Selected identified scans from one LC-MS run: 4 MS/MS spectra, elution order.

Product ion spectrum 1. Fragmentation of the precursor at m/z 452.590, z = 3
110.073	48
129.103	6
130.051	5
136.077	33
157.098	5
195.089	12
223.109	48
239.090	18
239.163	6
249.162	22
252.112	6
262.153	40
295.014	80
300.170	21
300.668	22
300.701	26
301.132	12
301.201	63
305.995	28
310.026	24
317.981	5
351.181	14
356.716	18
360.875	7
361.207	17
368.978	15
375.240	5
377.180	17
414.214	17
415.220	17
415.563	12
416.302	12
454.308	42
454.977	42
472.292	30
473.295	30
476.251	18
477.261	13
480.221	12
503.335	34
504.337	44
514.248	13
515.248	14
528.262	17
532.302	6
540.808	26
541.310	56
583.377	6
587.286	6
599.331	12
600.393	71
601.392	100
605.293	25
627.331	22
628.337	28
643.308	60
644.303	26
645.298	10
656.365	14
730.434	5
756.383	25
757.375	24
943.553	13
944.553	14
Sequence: IYHGGVEPSLRK (0.99)
Modifications: none | Theoretical neutral mass: 1354.7357 Da | Bonds covered: 6 of 11 | From protein: TBC1 domain family member 25 (TBC1D25, Q3MII6) | Residues: 224-235 | Protein's organism: Homo sapiens | Measured neutral mass: 1354.748 Da
Peak annotations:
m/z 110.07: immonium H
m/z 129.10: y1-H2O
m/z 136.08: immonium Y
m/z 249.16: a2
m/z 300.70: y5^2+
m/z 414.21: b3
m/z 416.30: y3
m/z 503.34: y4
m/z 528.26: b5
m/z 600.39: y5
m/z 627.33: b6

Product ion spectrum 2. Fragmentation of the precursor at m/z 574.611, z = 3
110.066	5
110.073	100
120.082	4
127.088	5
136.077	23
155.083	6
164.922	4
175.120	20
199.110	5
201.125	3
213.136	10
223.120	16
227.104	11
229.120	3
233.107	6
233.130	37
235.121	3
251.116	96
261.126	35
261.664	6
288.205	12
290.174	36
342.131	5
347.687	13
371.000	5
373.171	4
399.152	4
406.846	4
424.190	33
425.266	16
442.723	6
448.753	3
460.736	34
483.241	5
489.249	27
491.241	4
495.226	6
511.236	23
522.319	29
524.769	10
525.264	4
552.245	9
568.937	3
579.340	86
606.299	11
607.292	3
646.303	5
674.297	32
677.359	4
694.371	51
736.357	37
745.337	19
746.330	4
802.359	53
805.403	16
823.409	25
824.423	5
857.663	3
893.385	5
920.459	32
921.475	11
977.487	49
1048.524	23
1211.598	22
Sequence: (+42.01)-AHPYYAGPEDGPHLR (0.99)
Modifications: acetylation on the N-terminus | Theoretical neutral mass: 1720.7958 Da | Bonds covered: 12 of 14 | From protein: TBC1 domain family member 25 (TBC1D25, Q3MII6) | Residues: 298-312 | Protein's organism: Homo sapiens | Measured neutral mass: 1720.811 Da
Peak annotations:
m/z 110.07: immonium H
m/z 127.09: GP-CO internal
m/z 136.08: immonium Y
m/z 155.08: GP internal
m/z 175.12: y1
m/z 199.11: PE-CO internal
m/z 213.14: y3^2+
m/z 223.12: a2
m/z 227.10: PE internal
m/z 233.11: b2-H2O
m/z 233.13: PY-CO internal
m/z 235.12: HP internal
m/z 251.12: b2
m/z 261.13: PY internal
m/z 261.66: y4^2+
m/z 288.21: y2
m/z 290.17: y5^2+
m/z 342.13: PED internal
m/z 347.69: y6^2+
m/z 373.17: b6^2+
m/z 399.15: GPED internal
m/z 424.19: PYY internal
m/z 425.27: y3
m/z 460.74: y8^2+
m/z 483.24: a4
m/z 489.25: y9^2+
m/z 491.24: y13^3+
m/z 495.23: PYYA internal
m/z 511.24: b4
m/z 522.32: y4
m/z 524.77: y10^2+
m/z 568.94: precursor-NH3^3+
m/z 579.34: y5
m/z 606.30: y11^2+
m/z 646.30: a5
m/z 674.30: b5
m/z 694.37: y6
m/z 736.36: y13^2+
m/z 745.34: b6
m/z 802.36: b7
m/z 805.40: y7-H2O
m/z 823.41: y7
m/z 920.46: y8
m/z 977.49: y9
m/z 1048.52: y10
m/z 1211.60: y11

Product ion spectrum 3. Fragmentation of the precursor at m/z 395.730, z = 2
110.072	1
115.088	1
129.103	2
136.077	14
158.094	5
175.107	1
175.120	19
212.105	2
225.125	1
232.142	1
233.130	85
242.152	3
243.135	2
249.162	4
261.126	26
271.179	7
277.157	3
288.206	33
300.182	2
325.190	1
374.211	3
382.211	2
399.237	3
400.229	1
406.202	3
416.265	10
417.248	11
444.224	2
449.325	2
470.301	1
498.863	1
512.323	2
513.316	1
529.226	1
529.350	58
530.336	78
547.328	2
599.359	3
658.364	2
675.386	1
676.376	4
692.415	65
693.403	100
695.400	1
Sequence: PYLQ(+0.98)LR (0.98)
Modifications: deamidation on Q4 | Theoretical neutral mass: 789.4385 Da | Bonds covered: 5 of 5 | Measured neutral mass: 789.445 Da
Peak annotations:
m/z 136.08: immonium Y
m/z 158.09: y1-NH3
m/z 175.12: y1
m/z 233.13: a2
m/z 243.14: LQ(+0.98) internal
m/z 249.16: YL-CO internal
m/z 261.13: b2
m/z 271.18: y2-NH3
m/z 277.16: YL internal
m/z 288.21: y2
m/z 374.21: b3
m/z 399.24: y3-H2O
m/z 406.20: YLQ(+0.98) internal
m/z 417.25: y3
m/z 512.32: y4-H2O
m/z 530.34: y4
m/z 676.38: y5-NH3
m/z 693.40: y5

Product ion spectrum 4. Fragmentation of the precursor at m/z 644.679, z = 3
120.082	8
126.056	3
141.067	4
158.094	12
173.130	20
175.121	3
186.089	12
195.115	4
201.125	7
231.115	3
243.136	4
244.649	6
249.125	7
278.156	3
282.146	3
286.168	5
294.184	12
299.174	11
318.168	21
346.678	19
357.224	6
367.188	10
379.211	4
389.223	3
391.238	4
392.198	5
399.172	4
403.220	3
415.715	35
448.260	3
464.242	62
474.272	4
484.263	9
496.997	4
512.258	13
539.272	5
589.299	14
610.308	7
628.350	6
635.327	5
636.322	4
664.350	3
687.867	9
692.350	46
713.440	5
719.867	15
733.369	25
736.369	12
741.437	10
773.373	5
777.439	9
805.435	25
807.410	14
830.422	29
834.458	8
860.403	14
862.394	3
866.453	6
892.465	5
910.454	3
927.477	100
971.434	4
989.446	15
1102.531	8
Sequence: SLPPVPPM(+15.99)GLPPPQEFGR (0.99)
Modifications: oxidation on M8 | Theoretical neutral mass: 1930.9975 Da | Bonds covered: 8 of 17 | From protein: TBC1 domain family member 25 (TBC1D25, Q3MII6) | Residues: 596-613 | Protein's organism: Homo sapiens | Measured neutral mass: 1931.015 Da
Peak annotations:
m/z 120.08: immonium F
m/z 158.09: y1-NH3
m/z 173.13: a2
m/z 175.12: y1
m/z 195.12: PP internal
m/z 201.13: b2
m/z 294.18: PPV internal
m/z 367.19: y6^2+
m/z 379.21: y3
m/z 391.24: PPVP internal
m/z 399.17: PPM(+15.99)G internal
m/z 415.72: y7^2+
m/z 464.24: y8^2+
m/z 512.26: PPM(+15.99)GL internal
m/z 635.33: PPVPPM(+15.99) internal
m/z 687.87: y13-CH4SO^2+
m/z 719.87: y13^2+
m/z 733.37: y6
m/z 830.42: y7
m/z 834.46: y16-CH4SO^2+
m/z 866.45: y16^2+
m/z 892.47: b9
m/z 910.45: y8-NH3
m/z 927.48: y8

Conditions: Sampled organism(s): Homo sapiens. The protease here was trypsin. Which fragmentation method? HCD.